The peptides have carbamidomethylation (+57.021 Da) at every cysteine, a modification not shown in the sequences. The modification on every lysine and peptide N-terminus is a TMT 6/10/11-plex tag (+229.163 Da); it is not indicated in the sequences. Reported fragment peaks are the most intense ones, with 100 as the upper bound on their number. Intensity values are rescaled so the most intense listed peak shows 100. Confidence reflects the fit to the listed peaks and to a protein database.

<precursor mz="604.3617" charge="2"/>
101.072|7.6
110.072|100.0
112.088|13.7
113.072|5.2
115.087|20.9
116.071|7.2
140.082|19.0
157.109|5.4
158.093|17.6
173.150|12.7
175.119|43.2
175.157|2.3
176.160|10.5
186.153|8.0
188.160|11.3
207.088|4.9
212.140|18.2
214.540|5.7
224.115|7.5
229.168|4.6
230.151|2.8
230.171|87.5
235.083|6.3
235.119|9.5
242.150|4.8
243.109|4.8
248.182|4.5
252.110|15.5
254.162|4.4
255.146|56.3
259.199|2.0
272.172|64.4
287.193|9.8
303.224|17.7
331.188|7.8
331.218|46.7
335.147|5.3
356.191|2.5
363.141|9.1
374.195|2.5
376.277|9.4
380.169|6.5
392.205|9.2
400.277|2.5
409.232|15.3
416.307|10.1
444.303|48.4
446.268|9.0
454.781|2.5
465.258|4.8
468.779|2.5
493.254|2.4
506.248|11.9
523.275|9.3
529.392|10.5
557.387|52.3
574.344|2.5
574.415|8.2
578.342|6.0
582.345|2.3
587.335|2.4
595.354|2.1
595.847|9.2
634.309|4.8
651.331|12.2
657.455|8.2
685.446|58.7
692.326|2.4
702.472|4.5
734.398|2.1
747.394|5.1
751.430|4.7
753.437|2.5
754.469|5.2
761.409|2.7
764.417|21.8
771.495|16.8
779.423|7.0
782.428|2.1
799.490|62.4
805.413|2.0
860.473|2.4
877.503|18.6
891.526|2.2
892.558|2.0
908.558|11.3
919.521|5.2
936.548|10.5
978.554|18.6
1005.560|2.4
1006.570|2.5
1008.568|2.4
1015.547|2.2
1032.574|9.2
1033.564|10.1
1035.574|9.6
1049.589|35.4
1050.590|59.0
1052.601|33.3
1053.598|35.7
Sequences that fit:
1. TLLQNHPR, probability 99%
Formula: C50[13C]4H91N16[15N]O14
Theoretical neutral mass: 1206.7036 Da
Mass error: +4.3 ppm
Bonds covered: 7 of 7
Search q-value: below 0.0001
Protein match: Carnitine O-acetyltransferase (Crat, P47934)
Position in protein: 616-623
Species: Mus musculus
Measured neutral mass: 1206.709 Da
Interpreted peaks:
  101.072 imm Q
  110.072 imm H
  112.088 imm R-NH3
  157.109 y1-H2O
  158.093 y1-NH3
  175.119 y1
  224.115 internal NH-CO
  230.171 tag ion
  235.119 internal HP
  242.150 internal LQ
  243.109 internal QN
  252.110 internal NH
  254.162 y2-H2O
  255.146 y2-NH3
  272.172 y2
  303.224 a1
  331.218 b1
  356.191 internal LQN
  374.195 y6-NH3++
  380.169 internal QNH
  392.205 y3-NH3
  409.232 y3
  416.307 a2
  444.303 b2
  468.779 b6++
  493.254 internal LQNH
  506.248 y4-NH3
  523.275 y4
  529.392 a3
  557.387 b3
  595.354 prec-H2O++
  595.847 prec-NH3++
  634.309 y5-NH3
  651.331 y5
  657.455 a4
  685.446 b4
  747.394 y6-NH3
  764.417 y6
  771.495 a5
  799.490 b5
  860.473 y7-NH3
  877.503 y7
  908.558 a6
  919.521 b6-NH3
  936.548 b6

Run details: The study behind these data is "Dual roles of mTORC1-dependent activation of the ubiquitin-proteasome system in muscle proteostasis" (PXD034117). Source species: Mus musculus. Sample conditions: material: skeletal muscle. The digestion used trypsin. The mass spectrometer used for acquisition was Q Exactive HF.